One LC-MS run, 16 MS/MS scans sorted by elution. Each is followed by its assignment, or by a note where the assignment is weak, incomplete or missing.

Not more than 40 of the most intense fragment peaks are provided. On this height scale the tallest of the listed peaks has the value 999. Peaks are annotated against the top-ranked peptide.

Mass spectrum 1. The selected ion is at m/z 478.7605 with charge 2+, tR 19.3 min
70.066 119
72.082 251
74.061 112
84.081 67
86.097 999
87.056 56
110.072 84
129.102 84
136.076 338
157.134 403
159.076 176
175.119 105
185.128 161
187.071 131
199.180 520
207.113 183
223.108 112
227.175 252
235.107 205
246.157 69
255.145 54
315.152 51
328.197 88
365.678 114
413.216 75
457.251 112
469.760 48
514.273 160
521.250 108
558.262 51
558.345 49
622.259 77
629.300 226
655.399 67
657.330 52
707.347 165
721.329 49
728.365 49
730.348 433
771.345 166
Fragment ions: nothing assigned
Candidates: no reliable match
Observed mass: 955.506 Da

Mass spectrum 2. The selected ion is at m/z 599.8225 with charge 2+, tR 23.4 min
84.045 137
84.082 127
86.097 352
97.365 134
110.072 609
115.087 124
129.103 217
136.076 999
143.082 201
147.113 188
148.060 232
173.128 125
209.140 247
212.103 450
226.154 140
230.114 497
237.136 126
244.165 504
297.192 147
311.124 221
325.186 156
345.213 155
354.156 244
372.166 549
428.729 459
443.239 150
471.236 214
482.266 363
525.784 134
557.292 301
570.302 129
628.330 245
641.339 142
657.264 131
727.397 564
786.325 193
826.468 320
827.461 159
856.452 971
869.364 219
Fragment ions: y1+ (147.113) | y2+ (244.165) | y3+ (345.213) | y5+ (557.292) | y6+ (628.330) | y7+ (727.397) | y8+ (826.468) | y9++ (482.266) | y10++ (525.784) | b3+ (372.166) | b4+ (471.236) | b5+ (570.302) | b6+ (641.339) | y1-H2O+ (129.103) | y2-H2O+ (226.154) | b3-H2O+ (354.156) | a4+ (443.239) | int. HV-CO (209.140) | int. HV (237.136) | imm. K-NH3 (84.082) | imm. H (110.072)
Candidates:
* FSHVVAPDTPK selected as M+1: 0.90
Share of listed intensity explained: 49%
Observed mass: 1197.630 Da (M+1 peak)
Order not fixed by the main ion series: P7-D8

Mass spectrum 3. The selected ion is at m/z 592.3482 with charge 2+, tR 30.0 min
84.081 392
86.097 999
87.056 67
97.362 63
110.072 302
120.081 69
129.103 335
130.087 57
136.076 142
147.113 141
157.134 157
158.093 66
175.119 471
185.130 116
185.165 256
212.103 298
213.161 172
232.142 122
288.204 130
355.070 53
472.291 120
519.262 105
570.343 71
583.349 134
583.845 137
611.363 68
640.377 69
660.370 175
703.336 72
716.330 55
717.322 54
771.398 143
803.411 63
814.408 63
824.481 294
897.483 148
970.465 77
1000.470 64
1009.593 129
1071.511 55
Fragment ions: y1+ (175.119) | y4+ (472.291) | b10+ (1009.593) | y1-NH3+ (158.093) | y5-NH3+ (611.363) | y7-NH3+ (824.481) | b3-H2O+ (212.103) | parent-H2O++ (583.349) | parent-NH3++ (583.845) | int. AI-CO (157.134) | int. AI (185.130) | imm. L/I (86.097) | imm. N (87.056)
Candidates:
* GTAINVRPLSR: 0.55
Observed mass: 1182.682 Da

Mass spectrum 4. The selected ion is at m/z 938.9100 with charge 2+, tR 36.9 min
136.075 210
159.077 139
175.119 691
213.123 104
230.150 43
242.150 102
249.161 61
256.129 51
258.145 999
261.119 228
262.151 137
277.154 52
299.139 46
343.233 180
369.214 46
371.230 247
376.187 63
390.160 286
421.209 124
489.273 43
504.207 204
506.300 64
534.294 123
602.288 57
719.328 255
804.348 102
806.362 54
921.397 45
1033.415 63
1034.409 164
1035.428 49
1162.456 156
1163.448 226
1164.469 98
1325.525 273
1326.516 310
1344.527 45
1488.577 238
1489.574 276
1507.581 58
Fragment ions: nothing assigned
Candidates: no reliable match
Observed mass: 1875.805 Da

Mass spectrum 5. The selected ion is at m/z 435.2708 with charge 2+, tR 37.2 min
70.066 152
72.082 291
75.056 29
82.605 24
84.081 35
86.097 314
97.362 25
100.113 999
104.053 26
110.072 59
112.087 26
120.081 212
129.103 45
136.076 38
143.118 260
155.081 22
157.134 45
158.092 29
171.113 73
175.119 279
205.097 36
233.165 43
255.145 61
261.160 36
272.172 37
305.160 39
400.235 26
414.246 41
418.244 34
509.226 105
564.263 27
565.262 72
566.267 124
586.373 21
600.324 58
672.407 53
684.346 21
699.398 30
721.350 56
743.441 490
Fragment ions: nothing assigned
Candidates: no reliable match
Observed mass: 868.527 Da

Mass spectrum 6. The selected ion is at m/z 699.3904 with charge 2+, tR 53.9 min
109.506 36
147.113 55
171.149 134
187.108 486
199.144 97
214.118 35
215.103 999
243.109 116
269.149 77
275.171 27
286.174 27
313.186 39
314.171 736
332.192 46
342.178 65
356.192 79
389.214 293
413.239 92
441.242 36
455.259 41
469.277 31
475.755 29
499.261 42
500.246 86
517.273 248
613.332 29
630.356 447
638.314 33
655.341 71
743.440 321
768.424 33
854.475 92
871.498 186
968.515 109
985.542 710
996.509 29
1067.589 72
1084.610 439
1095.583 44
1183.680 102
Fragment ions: nothing assigned
Candidates: no confident match
Observed mass: 1396.766 Da

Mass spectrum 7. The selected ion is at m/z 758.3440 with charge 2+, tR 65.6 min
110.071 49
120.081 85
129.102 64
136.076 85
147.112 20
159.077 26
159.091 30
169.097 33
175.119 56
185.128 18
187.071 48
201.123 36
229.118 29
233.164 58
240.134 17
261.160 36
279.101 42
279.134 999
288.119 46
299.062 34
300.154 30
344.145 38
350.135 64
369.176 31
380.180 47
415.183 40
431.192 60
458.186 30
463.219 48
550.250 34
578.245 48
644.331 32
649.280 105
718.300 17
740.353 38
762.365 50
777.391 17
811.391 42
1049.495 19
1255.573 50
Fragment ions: nothing assigned
Candidates: unknown
Observed mass: 1514.673 Da

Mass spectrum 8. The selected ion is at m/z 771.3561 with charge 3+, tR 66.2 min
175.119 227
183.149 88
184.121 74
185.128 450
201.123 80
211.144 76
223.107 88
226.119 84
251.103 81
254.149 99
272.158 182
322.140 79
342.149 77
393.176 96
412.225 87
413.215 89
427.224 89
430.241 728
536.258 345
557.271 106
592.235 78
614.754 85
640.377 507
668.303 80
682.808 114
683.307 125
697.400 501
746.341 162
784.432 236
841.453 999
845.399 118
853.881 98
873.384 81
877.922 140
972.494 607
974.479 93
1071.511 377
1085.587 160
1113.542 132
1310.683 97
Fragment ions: nothing assigned
Candidates: unassigned
Observed mass: 2311.046 Da

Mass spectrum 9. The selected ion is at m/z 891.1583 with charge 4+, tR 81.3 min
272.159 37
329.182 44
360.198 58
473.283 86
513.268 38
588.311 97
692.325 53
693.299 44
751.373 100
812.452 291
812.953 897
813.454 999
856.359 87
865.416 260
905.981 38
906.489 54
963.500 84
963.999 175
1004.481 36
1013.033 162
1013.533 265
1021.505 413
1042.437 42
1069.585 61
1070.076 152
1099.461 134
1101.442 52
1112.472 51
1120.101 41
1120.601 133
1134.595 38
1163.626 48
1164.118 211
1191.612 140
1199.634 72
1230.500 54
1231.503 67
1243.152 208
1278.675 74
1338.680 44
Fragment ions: nothing assigned
Candidates: no peptide assigned
Observed mass: 3560.604 Da
Seems to contain ions of: TNLEAYIANNDRDSNETDNAFGIGVNYDLGGAR [z=4] - b3+ (329.182) | y4+ (360.198) | y5+ (473.283) | y6+ (588.311) | b6+ (692.325) | y7+ (751.373) | y8+ (865.416) | y10+ (1021.505) | y11+ (1134.595) | y12+ (1191.612) | y13+ (1338.680)

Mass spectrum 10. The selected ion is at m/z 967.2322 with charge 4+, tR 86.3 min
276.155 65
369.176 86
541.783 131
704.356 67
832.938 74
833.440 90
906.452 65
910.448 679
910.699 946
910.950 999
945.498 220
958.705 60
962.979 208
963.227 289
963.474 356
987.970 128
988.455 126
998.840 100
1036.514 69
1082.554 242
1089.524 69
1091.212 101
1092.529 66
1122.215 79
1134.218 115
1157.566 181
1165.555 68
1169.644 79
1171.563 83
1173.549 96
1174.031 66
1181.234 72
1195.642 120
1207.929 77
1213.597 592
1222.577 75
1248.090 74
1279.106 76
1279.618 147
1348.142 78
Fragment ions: nothing assigned
Candidates: unknown
Observed mass: 3864.900 Da

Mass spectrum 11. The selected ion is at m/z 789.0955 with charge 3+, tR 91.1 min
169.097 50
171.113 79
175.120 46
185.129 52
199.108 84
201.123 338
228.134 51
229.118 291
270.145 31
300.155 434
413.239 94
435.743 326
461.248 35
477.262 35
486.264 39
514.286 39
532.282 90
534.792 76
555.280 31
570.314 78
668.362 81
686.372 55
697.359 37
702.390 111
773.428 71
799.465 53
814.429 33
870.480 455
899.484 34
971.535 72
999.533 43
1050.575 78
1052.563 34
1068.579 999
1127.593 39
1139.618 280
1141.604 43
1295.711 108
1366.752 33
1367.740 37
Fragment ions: nothing assigned
Candidates: unknown
Observed mass: 2364.265 Da

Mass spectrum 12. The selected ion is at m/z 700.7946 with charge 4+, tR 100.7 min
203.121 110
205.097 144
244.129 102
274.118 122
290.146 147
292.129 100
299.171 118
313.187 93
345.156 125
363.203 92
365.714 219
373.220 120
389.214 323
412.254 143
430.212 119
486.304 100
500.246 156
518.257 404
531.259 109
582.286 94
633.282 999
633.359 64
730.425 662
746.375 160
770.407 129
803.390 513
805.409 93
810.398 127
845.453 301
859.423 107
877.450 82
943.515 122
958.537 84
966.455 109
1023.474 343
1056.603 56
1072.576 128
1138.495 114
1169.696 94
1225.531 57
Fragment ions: nothing assigned
Candidates: unknown
Observed mass: 2799.149 Da

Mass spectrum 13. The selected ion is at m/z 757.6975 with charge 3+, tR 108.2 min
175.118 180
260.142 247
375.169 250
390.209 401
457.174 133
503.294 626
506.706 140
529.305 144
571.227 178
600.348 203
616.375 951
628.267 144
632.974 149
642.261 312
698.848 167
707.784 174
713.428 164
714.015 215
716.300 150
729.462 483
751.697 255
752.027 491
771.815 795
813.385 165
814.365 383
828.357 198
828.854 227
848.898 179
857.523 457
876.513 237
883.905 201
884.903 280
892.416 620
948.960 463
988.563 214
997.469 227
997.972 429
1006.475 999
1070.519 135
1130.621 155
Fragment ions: nothing assigned
Candidates: none found
Observed mass: 2270.071 Da

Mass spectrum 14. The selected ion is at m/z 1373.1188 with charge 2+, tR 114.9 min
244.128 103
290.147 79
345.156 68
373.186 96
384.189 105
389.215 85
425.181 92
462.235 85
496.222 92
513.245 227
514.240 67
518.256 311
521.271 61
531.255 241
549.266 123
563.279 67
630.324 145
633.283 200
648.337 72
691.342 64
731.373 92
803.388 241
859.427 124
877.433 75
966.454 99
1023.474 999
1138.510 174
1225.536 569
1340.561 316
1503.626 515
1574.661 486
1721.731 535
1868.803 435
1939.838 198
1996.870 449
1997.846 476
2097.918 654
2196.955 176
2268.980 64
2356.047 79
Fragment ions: nothing assigned
Candidates: none found
Observed mass: 2744.223 Da

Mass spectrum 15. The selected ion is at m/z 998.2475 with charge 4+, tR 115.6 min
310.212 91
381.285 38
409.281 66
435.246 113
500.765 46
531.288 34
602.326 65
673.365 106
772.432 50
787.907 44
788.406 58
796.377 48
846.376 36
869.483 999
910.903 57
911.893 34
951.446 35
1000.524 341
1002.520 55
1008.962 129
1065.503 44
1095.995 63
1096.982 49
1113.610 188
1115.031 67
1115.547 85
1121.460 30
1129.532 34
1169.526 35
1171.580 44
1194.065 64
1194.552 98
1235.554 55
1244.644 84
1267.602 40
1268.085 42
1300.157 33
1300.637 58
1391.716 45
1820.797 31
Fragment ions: nothing assigned
Candidates: no reliable match
Observed mass: 3988.961 Da

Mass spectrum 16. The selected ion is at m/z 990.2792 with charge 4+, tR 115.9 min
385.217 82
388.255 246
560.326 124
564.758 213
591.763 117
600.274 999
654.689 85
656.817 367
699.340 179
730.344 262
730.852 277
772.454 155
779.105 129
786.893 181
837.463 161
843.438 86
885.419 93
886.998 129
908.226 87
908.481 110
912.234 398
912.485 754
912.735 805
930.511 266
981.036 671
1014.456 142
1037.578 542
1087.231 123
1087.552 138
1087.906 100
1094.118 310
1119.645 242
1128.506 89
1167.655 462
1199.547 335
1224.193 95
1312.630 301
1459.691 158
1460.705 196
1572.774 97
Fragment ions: nothing assigned
Candidates: unidentified
Observed mass: 3957.088 Da

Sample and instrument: The origin of the sample is Paracoccus denitrificans SD1. Experimental condition: material: cells. Digest: trypsin. Acquisition: HCD on Orbitrap Exploris 480.